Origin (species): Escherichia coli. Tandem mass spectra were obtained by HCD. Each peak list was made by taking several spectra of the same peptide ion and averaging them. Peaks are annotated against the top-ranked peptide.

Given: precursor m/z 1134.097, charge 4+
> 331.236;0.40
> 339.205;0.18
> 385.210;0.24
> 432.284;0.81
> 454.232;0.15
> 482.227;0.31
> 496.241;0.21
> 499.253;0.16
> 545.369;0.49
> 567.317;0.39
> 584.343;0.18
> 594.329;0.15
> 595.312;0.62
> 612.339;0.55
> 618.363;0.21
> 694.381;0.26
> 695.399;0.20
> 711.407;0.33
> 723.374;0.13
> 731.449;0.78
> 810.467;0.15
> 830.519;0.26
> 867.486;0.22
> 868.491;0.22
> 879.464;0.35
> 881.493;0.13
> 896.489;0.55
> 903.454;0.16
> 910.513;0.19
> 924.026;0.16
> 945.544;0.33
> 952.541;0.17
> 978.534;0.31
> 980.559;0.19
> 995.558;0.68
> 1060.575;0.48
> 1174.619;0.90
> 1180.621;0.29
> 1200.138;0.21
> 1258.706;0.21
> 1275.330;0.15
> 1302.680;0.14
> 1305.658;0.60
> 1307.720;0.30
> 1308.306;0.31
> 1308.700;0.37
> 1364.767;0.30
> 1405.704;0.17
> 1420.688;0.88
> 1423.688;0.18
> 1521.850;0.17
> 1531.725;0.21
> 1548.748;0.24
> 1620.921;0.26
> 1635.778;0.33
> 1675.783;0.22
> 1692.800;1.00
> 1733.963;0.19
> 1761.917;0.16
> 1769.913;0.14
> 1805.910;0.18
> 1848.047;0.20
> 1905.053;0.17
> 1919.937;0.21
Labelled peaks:
331.236  y3
432.284  y4
545.369  y5
731.449  y6
830.519  y7
945.544  y8
1060.575  y9
1174.619  y10
1305.658  y11
1420.688  y12
1548.748  y13
1635.778  y14
1692.800  y15
903.454  y16^2
1919.937  y17
1769.913  y32^2
385.210  b4
499.253  b5
612.339  b6
711.407  b7
896.489  b9
995.558  b10
1364.767  b26^2
1531.725  y13-NH3
1675.783  y15-NH3
482.227  b5-NH3
594.329  b6-H2O
595.312  b6-NH3
694.381  b7-NH3
879.464  b9-NH3
978.534  b10-NH3
584.343  a6
868.491  a9
339.205  int(PQL)
Proposed peptide: VGVENLVNAVPQLKDIANVKGEQVVNIGSQDMNDDVWLTLAK (confident, 99%)
PTMs: none; Chemical formula: C198H326N54O65S; Intensity explained: 69%; Residues the ladder does not order: V1-E4, N8-A9, P11-V25, L40-K42